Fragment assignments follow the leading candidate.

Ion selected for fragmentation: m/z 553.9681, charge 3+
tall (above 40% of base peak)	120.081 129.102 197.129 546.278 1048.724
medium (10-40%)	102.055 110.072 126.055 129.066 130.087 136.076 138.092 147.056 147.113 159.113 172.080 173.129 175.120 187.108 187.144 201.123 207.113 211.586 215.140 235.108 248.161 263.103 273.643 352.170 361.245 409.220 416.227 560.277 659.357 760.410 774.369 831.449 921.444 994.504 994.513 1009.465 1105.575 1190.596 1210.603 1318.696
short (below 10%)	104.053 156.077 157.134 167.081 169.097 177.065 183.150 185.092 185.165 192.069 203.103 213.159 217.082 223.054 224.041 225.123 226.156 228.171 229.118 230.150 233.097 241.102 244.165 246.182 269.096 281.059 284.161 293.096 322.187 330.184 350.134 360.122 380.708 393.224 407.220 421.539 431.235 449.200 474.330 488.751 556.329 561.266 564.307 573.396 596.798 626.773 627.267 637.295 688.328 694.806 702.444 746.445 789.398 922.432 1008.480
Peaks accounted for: 129.102 is y1-H2O, 147.113 is y1, 248.161 is y2, 215.140 is a2, 130.087 is y1-NH3, 1318.696 is y11, 1190.596 is y10, 102.055 is a1, 361.245 is y3, 104.053 is Imm-M, 474.330 is y4, 225.123 is b2-H2O, 573.396 is y5, 702.444 is y6, 230.150 is y2-H2O
Interpretation: EIVKPM[Oxidation]DEEVIITK
Assignment confidence: high
Mods: oxidation on M6; Chemical formula: C73H126N16O25S; Mass error: +1.4 ppm; Intensity explained: 24%; Backbone bonds with an ion: 8 of 13; Taxon: Bacillus subtilis; Stretches of unproven order: E1-V3, P5-E8

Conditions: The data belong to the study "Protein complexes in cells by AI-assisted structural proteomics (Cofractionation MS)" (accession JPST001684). Organism of origin: Bacillus subtilis subsp. subtilis str. 168. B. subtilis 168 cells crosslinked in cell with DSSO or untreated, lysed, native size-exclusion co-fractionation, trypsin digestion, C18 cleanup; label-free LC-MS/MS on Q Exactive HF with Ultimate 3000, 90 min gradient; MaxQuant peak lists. Conditions of this sample: strain: 168. The proteins underwent trypsin digestion.